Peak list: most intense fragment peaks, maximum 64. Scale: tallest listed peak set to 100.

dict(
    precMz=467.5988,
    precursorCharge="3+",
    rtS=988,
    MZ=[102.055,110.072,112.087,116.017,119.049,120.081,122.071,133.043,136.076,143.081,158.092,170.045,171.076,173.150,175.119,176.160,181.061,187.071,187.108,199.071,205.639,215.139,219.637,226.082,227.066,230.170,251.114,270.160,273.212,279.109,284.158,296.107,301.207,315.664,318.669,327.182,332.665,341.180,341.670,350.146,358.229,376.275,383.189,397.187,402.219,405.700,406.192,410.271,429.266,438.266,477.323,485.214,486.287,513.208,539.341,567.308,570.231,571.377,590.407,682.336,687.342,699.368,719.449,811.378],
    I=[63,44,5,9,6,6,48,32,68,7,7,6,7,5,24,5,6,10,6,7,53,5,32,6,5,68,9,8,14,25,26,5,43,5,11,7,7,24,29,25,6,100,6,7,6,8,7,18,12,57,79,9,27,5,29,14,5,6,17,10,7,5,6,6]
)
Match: (+229.16)-AHEN(+0.98)EITK(+229.16) (prob. 99%)
Mods: a TMT 6/10/11-plex tag on the N-terminus, deamidation on N4 and a TMT 6/10/11-plex tag on K8; Chemical formula: C55[13C]8H103N13[15N]2O20; Calculated monoisotopic mass: 1399.7713 Da; Precursor mass error: +2.3 ppm; Intensity explained: 53%; Cleavages seen: 7 of 7; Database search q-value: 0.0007; Protein: Decorin (DCN, P07585); Residues: 157-164; Organism: Homo sapiens; Neutral mass: 1399.775 Da; Residues the ladder does not order: none
Identified fragments: y1 376.275, y2 477.323, y3 590.407, y4 719.449, b1 301.207, b2 438.266, b2^2+ 219.637, b3 567.308, b3^2+ 284.158, b4 682.336, b4^2+ 341.670, b5 811.378, b5^2+ 406.192, b4-18^2+ 332.665, b5-18^2+ 397.187, a1 273.212, a2 410.271, int IT 215.139, imm. E 102.055, imm. H 110.072, cleaved tag 230.170

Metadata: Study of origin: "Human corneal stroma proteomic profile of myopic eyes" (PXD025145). The sample originates from Homo sapiens. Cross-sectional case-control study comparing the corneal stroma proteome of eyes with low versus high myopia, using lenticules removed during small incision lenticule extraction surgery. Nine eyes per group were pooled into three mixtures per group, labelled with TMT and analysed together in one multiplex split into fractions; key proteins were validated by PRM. Sample details: run type: fraction series; material: corneal stroma tissue (surgical lenticule); clinical group: myopia; tmt channels: low myopia (3 pools) and high myopia (3 pools); fraction: fraction 2. Digest: trypsin. The instrument in this experiment was Q Exactive; ions were fragmented by HCD.